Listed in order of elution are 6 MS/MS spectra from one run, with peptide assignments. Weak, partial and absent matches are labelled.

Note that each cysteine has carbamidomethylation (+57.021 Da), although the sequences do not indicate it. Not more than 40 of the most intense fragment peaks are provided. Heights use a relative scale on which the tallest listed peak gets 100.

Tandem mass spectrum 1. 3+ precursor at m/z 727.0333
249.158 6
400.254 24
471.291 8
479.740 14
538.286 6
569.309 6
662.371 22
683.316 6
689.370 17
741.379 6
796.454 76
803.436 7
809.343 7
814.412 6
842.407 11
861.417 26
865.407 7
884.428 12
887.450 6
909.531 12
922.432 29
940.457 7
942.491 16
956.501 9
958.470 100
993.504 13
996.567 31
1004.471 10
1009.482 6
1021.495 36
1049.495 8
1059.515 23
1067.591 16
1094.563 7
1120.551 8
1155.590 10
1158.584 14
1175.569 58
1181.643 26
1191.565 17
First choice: ILANHSNN[Deamidated]GVVTPGDNIWTR
Est. probability: 75%
Not ruled out: ILANHSN[Deamidated]NGVVTPGDNIWTR (confidence 10%)
The site of the modification is ambiguous.
Protein match: Aconitase/3-isopropylmalate dehydratase large subunit alpha/beta/alpha domain-containing protein (PPAR00522_LOCUS15009, A0A7S0YKB9)
Peak annotations for the leading candidate:
mz,ion
689.370,y5
861.417,y7
958.470,y8
479.740,y8²⁺
1059.515,y9
1158.584,y10
884.428,y16²⁺
865.407,b8
922.432,b9
1021.495,b10
940.457,y8-H2O
1004.471,b10-NH3
993.504,a10
683.316,internal-PGDNIW

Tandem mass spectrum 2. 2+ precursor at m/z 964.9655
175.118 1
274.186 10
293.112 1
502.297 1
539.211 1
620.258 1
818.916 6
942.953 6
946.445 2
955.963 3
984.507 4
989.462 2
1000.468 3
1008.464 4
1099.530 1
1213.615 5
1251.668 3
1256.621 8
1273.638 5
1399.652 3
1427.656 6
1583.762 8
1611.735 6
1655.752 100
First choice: YEYTVPAVPGAQEIDVR with a sodium ion in place of a proton (+21.982 Da) (unlocalised)
Est. probability: 40%
Not ruled out: n/a
Peak annotations:
mz,ion
175.118,y1
274.186,y2
502.297,y4
1273.638,y12
818.916,y15²⁺
293.112,b2
1655.752,b15
989.462,y9-NH3
1256.621,y12-NH3
539.211,b4-H2O
955.963,prec-H2O²⁺

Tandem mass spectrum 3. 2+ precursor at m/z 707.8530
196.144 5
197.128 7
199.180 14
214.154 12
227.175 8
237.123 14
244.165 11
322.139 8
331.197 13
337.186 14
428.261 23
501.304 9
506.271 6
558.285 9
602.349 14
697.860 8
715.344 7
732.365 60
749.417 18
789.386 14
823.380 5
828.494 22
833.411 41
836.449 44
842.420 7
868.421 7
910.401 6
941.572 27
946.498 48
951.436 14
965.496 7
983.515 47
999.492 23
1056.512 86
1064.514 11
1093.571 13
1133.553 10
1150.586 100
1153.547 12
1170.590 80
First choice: TYGFLTPELW[Dioxidation]R
Est. probability: 85%
Not ruled out: n/a
Monoisotopic mass: 1413.6929 Da; Explained intensity: 35%; Backbone bonds with an ion: 6 of 10; Protein match: Small ribosomal subunit protein uS5 (PPAR00522_LOCUS13820, A0A7S0V6W1)
Peak annotations:
mz,ion
506.271,y3
732.365,y5
833.411,y6
946.498,y7
1093.571,y8
1150.586,y9
322.139,b3
715.344,y5-NH3
1133.553,y9-NH3
237.123,a2

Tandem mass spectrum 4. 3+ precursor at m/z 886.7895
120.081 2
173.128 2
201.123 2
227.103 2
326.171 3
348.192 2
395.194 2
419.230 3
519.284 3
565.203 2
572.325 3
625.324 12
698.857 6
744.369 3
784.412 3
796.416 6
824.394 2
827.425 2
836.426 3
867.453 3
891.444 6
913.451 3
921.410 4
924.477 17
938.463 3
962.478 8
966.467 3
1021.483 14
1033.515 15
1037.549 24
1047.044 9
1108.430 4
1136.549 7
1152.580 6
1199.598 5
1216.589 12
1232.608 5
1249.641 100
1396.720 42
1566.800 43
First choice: TVFAM[Oxidation]PEVSIGLFPDIGASHFLHR picked at isotope +1
Est. probability: 98%
Not ruled out: n/a
Monoisotopic mass: 2656.3472 Da; Explained intensity: 75%; Backbone bonds with an ion: 13 of 23; Protein match: 3-hydroxyisobutyryl-CoA hydrolase (PPAR00522_LOCUS14719, A0A7S0YNW8)
Peak annotations:
mz,ion
572.325,y4
796.416,y6
867.453,y7
924.477,y8
1037.549,y9
519.284,y9²⁺
1152.580,y10
1249.641,y11
625.324,y11²⁺
1396.720,y12
698.857,y12²⁺
1566.800,y14
201.123,b2
348.192,b3
419.230,b4
891.444,b8
1232.608,y11-NH3
827.425,b8-CH4SO
173.128,a2
227.103,internal-PE
326.171,internal-PEV
120.081,immonium F

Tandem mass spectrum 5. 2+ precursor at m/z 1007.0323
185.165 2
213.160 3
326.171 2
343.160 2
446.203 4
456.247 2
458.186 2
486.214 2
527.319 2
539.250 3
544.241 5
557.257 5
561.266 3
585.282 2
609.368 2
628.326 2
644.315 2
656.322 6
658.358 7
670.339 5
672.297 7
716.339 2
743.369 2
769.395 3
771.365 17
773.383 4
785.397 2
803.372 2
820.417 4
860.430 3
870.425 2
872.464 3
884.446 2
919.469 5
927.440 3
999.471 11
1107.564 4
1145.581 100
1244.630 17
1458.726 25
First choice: IVADGVDVVPEVW[Dioxidation]QVLDK
Est. probability: 35%
Not ruled out: n/a
Peak annotations:
mz,ion
820.417,y6
1145.581,y9
1244.630,y10
1458.726,y12
213.160,b2
456.247,b5
670.339,b7
769.395,b8
185.165,a2
326.171,internal-VPE
343.160,internal-VADG
446.203,internal-VW[Dioxidation]Q
544.241,internal-PEVW[Dioxidation]
672.297,internal-PEVW[Dioxidation]Q
771.365,internal-PEVW[Dioxidation]QV

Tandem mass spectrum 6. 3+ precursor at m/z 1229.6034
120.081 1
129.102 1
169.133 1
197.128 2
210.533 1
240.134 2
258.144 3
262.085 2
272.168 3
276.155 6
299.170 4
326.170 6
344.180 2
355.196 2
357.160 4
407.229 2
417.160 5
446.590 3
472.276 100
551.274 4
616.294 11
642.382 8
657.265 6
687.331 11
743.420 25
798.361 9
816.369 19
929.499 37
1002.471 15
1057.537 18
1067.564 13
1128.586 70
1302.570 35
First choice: EASKAEAESVEGGGPCVTEADIASIVAQWTGIPVEK picked at isotope +1
Est. probability: 90%
Not ruled out: n/a
Monoisotopic mass: 3684.7829 Da; Explained intensity: 86%; Backbone bonds with an ion: 11 of 35; Protein match: Clp R domain-containing protein (PPAR00522_LOCUS14104, A0A7S0V3A7)
Peak annotations:
mz,ion
276.155,y2
472.276,y4
642.382,y6
743.420,y7
929.499,y8
1128.586,y10
616.294,b6
687.331,b7
816.369,b8
1002.471,b10
1302.570,b14
129.102,y1-H2O
258.144,y2-H2O
798.361,b8-H2O
169.133,internal-PV-CO
197.128,internal-PV
299.170,internal-VAQ
326.170,internal-PVE
357.160,internal-PCV
417.160,internal-EAES

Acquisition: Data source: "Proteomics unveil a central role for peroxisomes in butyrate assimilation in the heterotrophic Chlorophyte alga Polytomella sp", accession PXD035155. In terms of species, the sample is from Polytomella sp. SAG 198.80. The sample: strain: SAG 198.80; material: cells; medium: HBP medium with butyrate (1 gC/L); time: exponential growth phase. Digestion was done with trypsin. Spectrometer: Q Exactive HF.